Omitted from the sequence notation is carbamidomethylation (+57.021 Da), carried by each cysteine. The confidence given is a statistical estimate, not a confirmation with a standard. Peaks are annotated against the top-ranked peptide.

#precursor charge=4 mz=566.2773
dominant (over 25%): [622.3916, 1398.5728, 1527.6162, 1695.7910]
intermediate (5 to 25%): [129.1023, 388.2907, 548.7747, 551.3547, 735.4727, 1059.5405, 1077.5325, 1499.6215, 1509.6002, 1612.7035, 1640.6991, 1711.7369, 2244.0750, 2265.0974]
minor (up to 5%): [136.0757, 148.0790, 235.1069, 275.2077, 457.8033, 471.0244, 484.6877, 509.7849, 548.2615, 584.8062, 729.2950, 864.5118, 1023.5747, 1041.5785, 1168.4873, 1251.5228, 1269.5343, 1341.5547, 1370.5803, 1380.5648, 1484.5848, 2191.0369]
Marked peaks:
ion	m/z
y2 +KK	275.2077
y3 +L	388.2907
y4 +Y	551.3547
y5 +A	622.3916
y6 +L	735.4727
y7 +E	864.5118
y18	2191.0369
b10	1168.4873
b11 +T	1269.5343
b12 +E	1398.5728
b13 +E	1527.6162
b14 +L	1640.6991
b15 +A	1711.7369
y1-H2O	129.1023
b11-H2O	1251.5228
b12-H2O	1380.5648
b13-H2O	1509.6002
a12	1370.5803
a13	1499.6215
a14	1612.7035
internal-AY	235.1069
immonium Y	136.0757
Best match: ADLEMQIESLTEELAYLKK with a calcium ion in place of two protons (+37.947 Da); the site is not settled, 90%
Species: Homo sapiens
Neutral mass: 2261.080 Da

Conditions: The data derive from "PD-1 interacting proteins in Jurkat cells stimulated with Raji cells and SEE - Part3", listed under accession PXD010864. Sample: Homo sapiens. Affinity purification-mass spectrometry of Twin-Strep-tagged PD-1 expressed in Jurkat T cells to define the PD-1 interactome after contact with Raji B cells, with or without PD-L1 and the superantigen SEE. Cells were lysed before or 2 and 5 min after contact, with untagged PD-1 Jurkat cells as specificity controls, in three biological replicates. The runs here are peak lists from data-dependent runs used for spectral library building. Sample details: strain: Jurkat T cells with Raji B cells; material: cell lysate; extract: Strep-Tactin affinity purification of PD-1 complexes. Digestion protease: trypsin. The peptides were measured on Orbitrap Fusion Lumos. Where isotope peaks gave a fragment's charge, it was converted to its singly charged m/z.